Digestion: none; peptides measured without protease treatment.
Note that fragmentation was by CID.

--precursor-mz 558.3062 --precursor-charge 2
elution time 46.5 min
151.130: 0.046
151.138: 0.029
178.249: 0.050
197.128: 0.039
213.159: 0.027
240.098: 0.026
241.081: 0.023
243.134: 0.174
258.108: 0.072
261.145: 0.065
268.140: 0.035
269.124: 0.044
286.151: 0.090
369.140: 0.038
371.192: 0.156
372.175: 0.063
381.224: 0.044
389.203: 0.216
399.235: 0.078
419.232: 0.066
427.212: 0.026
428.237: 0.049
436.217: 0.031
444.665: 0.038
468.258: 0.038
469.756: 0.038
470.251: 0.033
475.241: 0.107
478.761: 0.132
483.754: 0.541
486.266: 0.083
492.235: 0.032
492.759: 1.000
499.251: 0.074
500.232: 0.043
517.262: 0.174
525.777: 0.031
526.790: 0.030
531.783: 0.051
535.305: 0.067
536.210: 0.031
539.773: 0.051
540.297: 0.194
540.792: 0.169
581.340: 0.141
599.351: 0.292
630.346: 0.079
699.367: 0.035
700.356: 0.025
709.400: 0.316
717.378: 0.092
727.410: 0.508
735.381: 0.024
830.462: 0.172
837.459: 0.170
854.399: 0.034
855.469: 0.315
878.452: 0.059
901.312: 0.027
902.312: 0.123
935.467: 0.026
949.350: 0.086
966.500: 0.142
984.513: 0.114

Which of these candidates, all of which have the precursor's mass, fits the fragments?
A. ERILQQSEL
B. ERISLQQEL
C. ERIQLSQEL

Result: B, ERISLQQEL.

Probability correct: 99%
Ions assigned:
ion	m/z
int(QE-H2O)	240.10
y2-H2O	243.13
int(QE)	258.11
y2	261.15
b2-H2O	268.14
b2-NH3	269.12
b2	286.15
y3-H2O	371.19
y3-NH3	372.18
b3-H2O	381.22
y3	389.20
b3	399.24
b7-H2O²⁺	419.23
b7²⁺	428.24
b4-H2O	468.26
b8-H2O²⁺	483.75
b4	486.27
b8²⁺	492.76
y4-H2O	499.25
y4-NH3	500.23
y4	517.26
b5-H2O	581.34
b5	599.35
y5	630.35
y6-H2O	699.37
y6-NH3	700.36
b6-H2O	709.40
y6	717.38
b6	727.41
y7	830.46
b7-H2O	837.46
b7	855.47
b8-H2O	966.50
b8	984.51